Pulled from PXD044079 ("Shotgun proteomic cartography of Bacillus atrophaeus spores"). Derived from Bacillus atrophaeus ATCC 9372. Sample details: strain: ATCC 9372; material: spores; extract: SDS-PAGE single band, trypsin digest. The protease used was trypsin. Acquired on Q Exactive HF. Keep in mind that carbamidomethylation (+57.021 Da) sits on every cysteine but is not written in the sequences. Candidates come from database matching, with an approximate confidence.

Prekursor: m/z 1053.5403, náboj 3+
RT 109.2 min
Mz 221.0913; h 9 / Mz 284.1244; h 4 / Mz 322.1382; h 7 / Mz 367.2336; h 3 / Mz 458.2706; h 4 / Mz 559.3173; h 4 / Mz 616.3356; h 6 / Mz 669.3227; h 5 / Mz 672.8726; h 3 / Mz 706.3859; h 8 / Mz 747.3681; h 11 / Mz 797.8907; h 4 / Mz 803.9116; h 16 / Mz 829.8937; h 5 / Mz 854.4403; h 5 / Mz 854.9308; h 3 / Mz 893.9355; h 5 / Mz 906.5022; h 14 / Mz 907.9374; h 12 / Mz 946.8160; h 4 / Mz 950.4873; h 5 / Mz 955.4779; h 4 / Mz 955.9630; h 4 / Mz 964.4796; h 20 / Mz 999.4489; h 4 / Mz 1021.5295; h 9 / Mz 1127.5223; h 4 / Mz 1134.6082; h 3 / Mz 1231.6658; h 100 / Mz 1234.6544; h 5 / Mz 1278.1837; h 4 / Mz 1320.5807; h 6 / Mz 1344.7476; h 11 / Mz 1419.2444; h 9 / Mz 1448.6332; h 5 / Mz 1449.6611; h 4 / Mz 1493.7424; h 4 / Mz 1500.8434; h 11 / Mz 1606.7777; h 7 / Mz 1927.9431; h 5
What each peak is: 458.2706 [y4+]; 559.3173 [y5+]; 706.3859 [y6+]; 906.5022 [y8+]; 1021.5295 [y9+]; 1134.6082 [y10+]; 1231.6658 [y11+]; 616.3356 [y11++]; 1344.7476 [y12+]; 672.8726 [y12++]; 1500.8434 [y14+]; 1419.2444 [y26++]; 221.0913 [b2+]; 322.1382 [b3+]; 1320.5807 [b12+]; 1448.6332 [b13+]; 829.8937 [b15++]; 907.9374 [b17++]; 1927.9431 [b18+]; 964.4796 [b18++]; 955.4779 [b18-H2O++]; 955.9630 [b18-NH3++]; 284.1244 [internal-PAD]; 367.2336 [internal-PIGV]
Sequences that fit:
1) GYTPADSNKRDDQPIGVIPIDSIFTPVSR - fairly high, 90%
Mods: none; Formula: C139H220N38O46; Calculated mass: 3157.6044 Da; Precursor mass error: -1.7 ppm; Intensity explained: 75%; Bond coverage: 13 of 28; Protein match: DNA-directed RNA polymerase subunit alpha (rpoA, A0ABM5M3N7); Position in protein: 147-175; Neutral mass: 3157.599 Da; Stretches of unproven order: G1-Y2, P4-D12, P14-I15, G16-V17, S22-I23, P26-R29